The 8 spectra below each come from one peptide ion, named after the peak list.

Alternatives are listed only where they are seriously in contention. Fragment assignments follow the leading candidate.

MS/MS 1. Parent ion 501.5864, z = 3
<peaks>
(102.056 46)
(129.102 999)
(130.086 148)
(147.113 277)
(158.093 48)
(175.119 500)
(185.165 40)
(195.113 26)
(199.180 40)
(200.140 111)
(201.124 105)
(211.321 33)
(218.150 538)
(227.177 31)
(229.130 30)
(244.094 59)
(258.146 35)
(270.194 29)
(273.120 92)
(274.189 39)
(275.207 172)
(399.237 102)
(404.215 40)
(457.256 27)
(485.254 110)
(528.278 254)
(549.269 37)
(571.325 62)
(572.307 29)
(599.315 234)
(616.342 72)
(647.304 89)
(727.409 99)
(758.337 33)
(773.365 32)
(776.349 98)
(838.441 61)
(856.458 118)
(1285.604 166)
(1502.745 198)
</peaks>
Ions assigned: 147.113 (y1), 218.150 (y2), 404.215 (y4), 647.304 (y6), 776.349 (y7), 270.194 (b2), 399.237 (b3), 528.278 (b4), 599.315 (b5), 727.409 (b6), 856.458 (b7), 1285.604 (b11), 129.102 (y1-H2O), 130.086 (y1-NH3), 200.140 (y2-H2O), 201.124 (y2-NH3), 758.337 (y7-H2O), 838.441 (b7-H2O), 571.325 (a5), 1502.745 (precursor), 244.094 (internal EN), 258.146 (internal KE), 102.056 (Imm-E)
Plausible peptides: {"RLEEAKENEADAK": "99%"}
Precursor mass error: +0.1 ppm

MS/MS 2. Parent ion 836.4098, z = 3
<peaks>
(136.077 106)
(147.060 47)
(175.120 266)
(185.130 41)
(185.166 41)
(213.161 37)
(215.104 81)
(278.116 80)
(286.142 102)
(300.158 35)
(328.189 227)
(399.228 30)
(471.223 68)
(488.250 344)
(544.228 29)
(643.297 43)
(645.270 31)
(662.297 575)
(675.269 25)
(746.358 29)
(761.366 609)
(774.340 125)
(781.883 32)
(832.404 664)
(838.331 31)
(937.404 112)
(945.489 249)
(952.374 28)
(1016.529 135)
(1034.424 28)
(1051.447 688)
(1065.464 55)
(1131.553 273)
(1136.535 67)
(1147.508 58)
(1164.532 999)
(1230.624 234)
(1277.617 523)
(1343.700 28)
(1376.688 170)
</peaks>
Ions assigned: 175.120 (y1), 488.250 (y4), 662.297 (y5), 761.366 (y6), 832.404 (y7), 945.489 (y8), 1016.529 (y9), 1131.553 (y10), 1230.624 (y11), 1343.700 (y12), 643.297 (b6), 774.340 (b7), 937.404 (b8), 1051.447 (b9), 1164.532 (b10), 1277.617 (b11), 1376.688 (b12), 471.223 (y4-NH3), 645.270 (y5-NH3), 1034.424 (b9-NH3), 1147.508 (b10-NH3), 1136.535 (a10), 185.130 (internal AL), 185.166 (internal IV-CO), 213.161 (internal IV), 215.104 (internal VD), 278.116 (internal YN), 286.142 (internal PST), 300.158 (internal DAL), 328.189 (internal IVD), 399.228 (internal IVDA), 544.228 (internal PSTEE), 675.269 (internal PSTEEM), 136.077 (Imm-Y)
Plausible peptides: {"VPSTEEMYNIIVDALAVC[+71.0371]PTDR": "90%"}

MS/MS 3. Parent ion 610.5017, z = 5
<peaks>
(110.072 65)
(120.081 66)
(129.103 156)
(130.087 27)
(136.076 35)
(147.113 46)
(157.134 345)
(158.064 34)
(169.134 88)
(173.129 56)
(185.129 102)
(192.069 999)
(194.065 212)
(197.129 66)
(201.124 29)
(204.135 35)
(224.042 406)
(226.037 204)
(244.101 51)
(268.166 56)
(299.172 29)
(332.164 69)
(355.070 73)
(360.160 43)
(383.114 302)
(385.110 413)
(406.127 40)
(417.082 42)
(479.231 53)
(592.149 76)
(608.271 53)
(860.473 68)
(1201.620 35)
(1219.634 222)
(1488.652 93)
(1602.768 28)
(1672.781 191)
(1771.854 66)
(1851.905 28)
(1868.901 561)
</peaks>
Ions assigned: 147.113 (y1), 479.231 (y4), 608.271 (y5), 1488.652 (y13), 1672.781 (y15), 1771.854 (y16), 1868.901 (y17), 185.129 (b2), 332.164 (b3), 129.103 (y1-H2O), 130.087 (y1-NH3), 201.124 (y2-NH3), 268.166 (b3-CH4SO), 157.134 (a2), 406.127 (internal M[+15.9949]EE), 110.072 (Imm-H), 120.081 (Imm-F), 136.076 (Imm-Y)
Plausible peptides: {"ALM[+15.9949]EEYKVTVPVAIHLDHGSSFESC[+71.0371]AK": "90%"}

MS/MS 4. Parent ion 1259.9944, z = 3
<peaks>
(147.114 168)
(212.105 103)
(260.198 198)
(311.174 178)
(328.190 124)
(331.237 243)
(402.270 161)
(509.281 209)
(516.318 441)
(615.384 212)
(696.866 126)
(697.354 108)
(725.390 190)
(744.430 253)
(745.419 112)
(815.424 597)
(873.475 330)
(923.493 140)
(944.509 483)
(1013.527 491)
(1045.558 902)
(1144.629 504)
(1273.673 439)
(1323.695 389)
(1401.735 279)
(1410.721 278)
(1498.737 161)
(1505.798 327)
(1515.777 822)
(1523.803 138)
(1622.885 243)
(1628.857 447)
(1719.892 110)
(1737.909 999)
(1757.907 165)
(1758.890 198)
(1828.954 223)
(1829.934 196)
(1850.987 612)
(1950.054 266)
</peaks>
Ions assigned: 147.114 (y1), 260.198 (y2), 331.237 (y3), 402.270 (y4), 516.318 (y5), 615.384 (y6), 744.430 (y7), 873.475 (y8), 944.509 (y9), 1045.558 (y10), 1144.629 (y11), 1273.673 (y12), 1401.735 (y13), 1515.777 (y14), 1628.857 (y15), 1757.907 (y16), 1828.954 (y17), 815.424 (b8), 1013.527 (b10), 1323.695 (b13), 1410.721 (b14), 1523.803 (b15), 1622.885 (b16), 1737.909 (b17), 1850.987 (b18), 1950.054 (b19), 1498.737 (y14-NH3), 696.866 (b14-H2O(2+)), 697.354 (b14-NH3(2+)), 1505.798 (b15-H2O), 1719.892 (b17-H2O), 212.105 (internal PN), 311.174 (internal PNV), 328.190 (internal LVD)
Plausible peptides: {"LNGGAM[+15.9949]RVPTPNVSLVDLVAELNQEVTAEEVNAALK": "99%"}
Precursor mass error: -0.1 ppm

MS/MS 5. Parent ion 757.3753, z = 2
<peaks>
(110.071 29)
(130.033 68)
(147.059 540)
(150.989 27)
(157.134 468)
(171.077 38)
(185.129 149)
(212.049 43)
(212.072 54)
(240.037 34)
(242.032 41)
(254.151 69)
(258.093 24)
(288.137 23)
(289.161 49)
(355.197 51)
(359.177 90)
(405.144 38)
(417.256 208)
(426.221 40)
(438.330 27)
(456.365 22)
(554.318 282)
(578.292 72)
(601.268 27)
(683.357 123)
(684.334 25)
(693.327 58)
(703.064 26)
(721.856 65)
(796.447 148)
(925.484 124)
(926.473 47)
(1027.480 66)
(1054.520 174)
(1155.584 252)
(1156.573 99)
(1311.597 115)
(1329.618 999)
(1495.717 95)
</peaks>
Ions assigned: 417.256 (y4), 554.318 (y5), 683.357 (y6), 796.447 (y7), 925.484 (y8), 1054.520 (y9), 1155.584 (y10), 578.292 (y10(2+)), 1329.618 (y11), 721.856 (y12(2+)), 185.129 (b2), 359.177 (b3), 684.334 (b12(2+)), 1311.597 (y11-H2O), 157.134 (a2), 288.137 (internal IC[+71.0371]), 405.144 (internal C[+71.0371]TE), 110.071 (Imm-H)
Plausible peptides: {"AIC[+71.0371]TEELEHGGRK": "90%"}

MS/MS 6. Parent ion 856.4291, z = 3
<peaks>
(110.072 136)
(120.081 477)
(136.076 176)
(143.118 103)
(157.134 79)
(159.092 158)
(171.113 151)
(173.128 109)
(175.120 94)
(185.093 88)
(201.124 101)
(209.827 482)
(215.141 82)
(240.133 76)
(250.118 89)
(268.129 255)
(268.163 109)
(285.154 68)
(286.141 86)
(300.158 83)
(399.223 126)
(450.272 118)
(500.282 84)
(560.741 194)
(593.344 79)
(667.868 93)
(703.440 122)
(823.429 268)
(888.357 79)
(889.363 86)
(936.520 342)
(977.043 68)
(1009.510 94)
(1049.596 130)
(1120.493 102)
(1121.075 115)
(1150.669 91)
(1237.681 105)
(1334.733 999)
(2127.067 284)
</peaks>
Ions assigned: 175.120 (y1), 593.344 (y5), 823.429 (y7), 936.520 (y8), 1049.596 (y9), 1150.669 (y10), 1237.681 (y11), 1334.733 (y12), 667.868 (y12(2+)), 1120.493 (b10), 143.118 (internal GI-CO), 171.113 (internal GI), 173.128 (internal SL-CO), 185.093 (internal PS), 201.124 (internal SL), 215.141 (internal TI), 268.129 (internal PST-H2O), 285.154 (internal NGI), 286.141 (internal PST), 300.158 (internal AID), 399.223 (internal IPST), 120.081 (Imm-F), 159.092 (Imm-W)
Plausible peptides: {"WTSM[+15.9949]QAIDNGIPSTIITESLFAR": "90%"}
Precursor mass error: -3.2 ppm

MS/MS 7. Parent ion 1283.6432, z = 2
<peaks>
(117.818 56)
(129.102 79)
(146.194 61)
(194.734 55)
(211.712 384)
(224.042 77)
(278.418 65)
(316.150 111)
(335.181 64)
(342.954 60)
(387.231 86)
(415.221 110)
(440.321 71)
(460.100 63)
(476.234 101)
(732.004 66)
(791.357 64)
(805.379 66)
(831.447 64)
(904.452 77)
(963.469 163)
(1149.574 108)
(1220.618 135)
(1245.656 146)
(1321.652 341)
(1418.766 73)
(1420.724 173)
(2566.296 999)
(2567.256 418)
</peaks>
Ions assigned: 476.234 (y4), 805.379 (y7), 963.469 (y9), 1149.574 (y11), 1220.618 (y12), 1321.652 (y13), 1420.724 (y14), 316.150 (b3), 415.221 (b4), 904.452 (b8), 1245.656 (b11), 129.102 (y1-H2O), 2566.296 (precursor)
Plausible peptides: {"ISDVMTKEELVTASVGTTLDEAEK": "90%"}
Precursor mass error: -0.5 ppm

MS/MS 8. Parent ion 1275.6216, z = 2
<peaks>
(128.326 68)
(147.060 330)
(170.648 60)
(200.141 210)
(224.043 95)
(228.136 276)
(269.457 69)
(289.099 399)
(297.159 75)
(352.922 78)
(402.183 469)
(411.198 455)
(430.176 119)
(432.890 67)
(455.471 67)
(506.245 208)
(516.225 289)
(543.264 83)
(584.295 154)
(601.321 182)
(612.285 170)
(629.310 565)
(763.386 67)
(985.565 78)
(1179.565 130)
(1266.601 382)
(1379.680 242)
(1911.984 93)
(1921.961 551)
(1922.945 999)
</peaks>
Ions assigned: 506.245 (y4), 763.386 (y7), 1179.565 (y11), 1266.601 (y12), 1379.680 (y13), 1921.961 (y18), 228.136 (b2), 402.183 (b3), 516.225 (b4), 629.310 (b5), 612.285 (b5-NH3), 200.141 (a2), 289.099 (internal C[+71.0371]N), 430.176 (internal PC[+71.0371]SA), 543.264 (internal PC[+71.0371]SAL)
Plausible peptides: {"NLC[+71.0371]NIPC[+71.0371]SALLSSDITASVNC[+71.0371]AK": "90%"}

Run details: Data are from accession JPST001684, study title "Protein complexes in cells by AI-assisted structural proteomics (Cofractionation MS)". The sample derives from Bacillus subtilis subsp. subtilis str. 168. The sample was digested using trypsin. MS instrument: Q Exactive.